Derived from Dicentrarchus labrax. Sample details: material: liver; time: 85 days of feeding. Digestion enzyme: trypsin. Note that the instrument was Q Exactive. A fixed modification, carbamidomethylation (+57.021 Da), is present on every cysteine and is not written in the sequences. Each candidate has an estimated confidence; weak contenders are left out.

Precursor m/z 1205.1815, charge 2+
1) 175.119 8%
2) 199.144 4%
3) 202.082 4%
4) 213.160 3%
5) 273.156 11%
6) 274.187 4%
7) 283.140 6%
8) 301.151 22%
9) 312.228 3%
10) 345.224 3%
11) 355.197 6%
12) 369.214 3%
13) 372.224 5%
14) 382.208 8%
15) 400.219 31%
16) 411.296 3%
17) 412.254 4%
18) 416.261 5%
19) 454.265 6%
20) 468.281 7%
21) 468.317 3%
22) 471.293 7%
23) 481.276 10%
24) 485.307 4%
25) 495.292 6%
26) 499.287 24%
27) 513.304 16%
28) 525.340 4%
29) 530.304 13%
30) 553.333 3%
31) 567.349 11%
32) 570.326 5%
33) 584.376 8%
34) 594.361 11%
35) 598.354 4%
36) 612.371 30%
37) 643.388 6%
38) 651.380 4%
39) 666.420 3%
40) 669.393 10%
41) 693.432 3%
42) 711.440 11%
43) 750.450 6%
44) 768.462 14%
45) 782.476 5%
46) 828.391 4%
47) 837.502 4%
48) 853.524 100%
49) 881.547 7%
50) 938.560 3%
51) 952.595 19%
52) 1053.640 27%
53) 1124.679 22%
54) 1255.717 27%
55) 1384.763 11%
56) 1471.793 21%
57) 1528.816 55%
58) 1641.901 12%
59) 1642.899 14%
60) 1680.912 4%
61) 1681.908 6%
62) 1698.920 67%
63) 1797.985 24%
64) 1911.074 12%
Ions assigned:
175.119	y1 +R
274.187	y2 +V
345.224	y3 +A
416.261	y4 +A
530.304	y5 +N
643.388	y6 +I
853.524	y8 +PL
952.595	y9 +V
1053.640	y10 +T
1124.679	y11 +A
1255.717	y12 +M
1384.763	y13 +E
1471.793	y14 +S
1528.816	y15 +G
1641.901	y16 +L
1698.920	y17 +G
1797.985	y18 +V
1911.074	y19 +L
202.082	b3 +SGG
301.151	b4 +V
400.219	b5 +V
499.287	b6 +V
612.371	b7 +L
711.440	b8 +V
768.462	b9 +G
881.547	b10 +L
938.560	b11 +G
1680.912	y17-H2O
1681.908	y17-NH3
283.140	b4-H2O
382.208	b5-H2O
481.276	b6-H2O
594.361	b7-H2O
693.432	b8-H2O
750.450	b9-H2O
273.156	a4
372.224	a5
471.293	a6
584.376	a7
199.144	int. VV
213.160	int. VL
312.228	int. VVL
369.214	int. ATVP
411.296	int. VVVL
412.254	int. LINA
1642.899	y16 isotope
Peptide: SGGVVVLVGLGSEMATVPLINAAVR (confident)
Modifications: none
Elemental formula: C106H185N29O32S
Calculated mass: 2408.3461 Da
Explained intensity: 87%
Bonds covered: 21 of 24
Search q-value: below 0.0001
Protein: Sorbitol dehydrogenase (sord, A0A8P4KBR3)
Protein positions: 267-291
Organism: Dicentrarchus labrax
Precursor neutral mass: 2408.348 Da
Residues the ladder does not order: S1-G3, P18-L19